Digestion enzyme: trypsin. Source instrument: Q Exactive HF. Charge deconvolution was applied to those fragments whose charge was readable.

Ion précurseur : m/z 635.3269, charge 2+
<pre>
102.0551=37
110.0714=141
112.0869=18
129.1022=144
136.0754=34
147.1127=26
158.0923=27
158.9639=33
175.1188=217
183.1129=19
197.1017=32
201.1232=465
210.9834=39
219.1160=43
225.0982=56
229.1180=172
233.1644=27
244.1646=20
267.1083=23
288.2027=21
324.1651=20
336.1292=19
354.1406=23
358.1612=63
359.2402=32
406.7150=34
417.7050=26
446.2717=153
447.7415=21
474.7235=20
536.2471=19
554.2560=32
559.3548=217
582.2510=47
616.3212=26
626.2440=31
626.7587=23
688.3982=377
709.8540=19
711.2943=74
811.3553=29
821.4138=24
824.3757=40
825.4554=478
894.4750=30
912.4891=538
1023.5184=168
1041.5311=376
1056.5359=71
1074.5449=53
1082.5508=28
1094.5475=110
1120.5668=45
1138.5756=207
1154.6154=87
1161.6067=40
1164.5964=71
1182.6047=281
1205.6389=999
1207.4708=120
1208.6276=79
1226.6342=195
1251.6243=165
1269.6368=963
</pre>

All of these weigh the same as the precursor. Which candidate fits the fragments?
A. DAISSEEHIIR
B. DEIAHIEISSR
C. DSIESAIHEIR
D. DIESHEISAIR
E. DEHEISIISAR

Answer: D

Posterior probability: 0.99
What each peak is: y1 at 175.1188, y2 at 288.2027, y3 at 359.2402, y4 at 446.2717, y5 at 559.3548, y6 at 688.3982, y7 at 825.4554, y8 at 912.4891, y9 at 1041.5311, y10 at 1154.6154, b2 at 229.1180, b3 at 358.1612, b5 at 582.2510, b6 at 711.2943, b7 at 824.3757, y1-NH3 at 158.0923, y8-H2O at 894.4750, y8-H2O^2 at 447.7415, y9-H2O at 1023.5184, a2 at 201.1232, a5 at 554.2560, prec at 1269.6368, internal SH-CO at 197.1017, internal SH at 225.0982, internal HE at 267.1083, internal ESH-H2O at 336.1292, internal ESH at 354.1406, E immonium at 102.0551, H immonium at 110.0714, R-NH3 immonium at 112.0869